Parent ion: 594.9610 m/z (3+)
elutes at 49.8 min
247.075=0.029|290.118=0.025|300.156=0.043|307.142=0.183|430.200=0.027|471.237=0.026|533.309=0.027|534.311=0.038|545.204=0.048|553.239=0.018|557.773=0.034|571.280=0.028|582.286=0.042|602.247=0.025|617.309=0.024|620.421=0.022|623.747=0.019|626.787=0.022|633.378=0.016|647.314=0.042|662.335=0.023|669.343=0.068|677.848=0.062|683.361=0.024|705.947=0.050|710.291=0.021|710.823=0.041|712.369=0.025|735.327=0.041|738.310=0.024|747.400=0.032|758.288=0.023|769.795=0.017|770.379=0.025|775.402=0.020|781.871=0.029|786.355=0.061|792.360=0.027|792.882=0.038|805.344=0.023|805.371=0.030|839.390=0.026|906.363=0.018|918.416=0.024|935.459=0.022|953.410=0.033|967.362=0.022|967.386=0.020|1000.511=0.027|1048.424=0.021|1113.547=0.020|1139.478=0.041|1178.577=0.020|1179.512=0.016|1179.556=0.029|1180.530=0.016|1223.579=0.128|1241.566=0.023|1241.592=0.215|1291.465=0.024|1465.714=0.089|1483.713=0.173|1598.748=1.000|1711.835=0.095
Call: ALDEIQDHNDVLIC(+57.02)K (secure)
PTMs: carbamidomethylation on C14 | Calculated mass: 1781.8618 Da | Bonds covered: 9 of 14 | Residues the ladder does not order: D7-N9, D10-V11, C14-K15
Fragment ions: 290.12 y2-NH3, 300.16 b3, 307.14 y2, 533.31 y4, 571.28 y14 3+, 669.34 y11-NH3 2+, 677.85 y11 2+, 747.40 y6, 1113.55 y9, 1223.58 y10-H2O, 1241.59 y10, 1465.71 y12-H2O, 1483.71 y12, 1598.75 y13, 1711.84 y14

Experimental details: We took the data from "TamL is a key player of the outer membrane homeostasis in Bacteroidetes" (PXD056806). The sample is from Flavobacterium johnsoniae. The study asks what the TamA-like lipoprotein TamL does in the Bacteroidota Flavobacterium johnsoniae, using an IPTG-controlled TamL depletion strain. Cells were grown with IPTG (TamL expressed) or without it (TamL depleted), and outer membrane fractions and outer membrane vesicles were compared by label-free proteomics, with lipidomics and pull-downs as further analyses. Proteins were subjected to digestion with trypsin. Acquisition instrument: timsTOF Pro.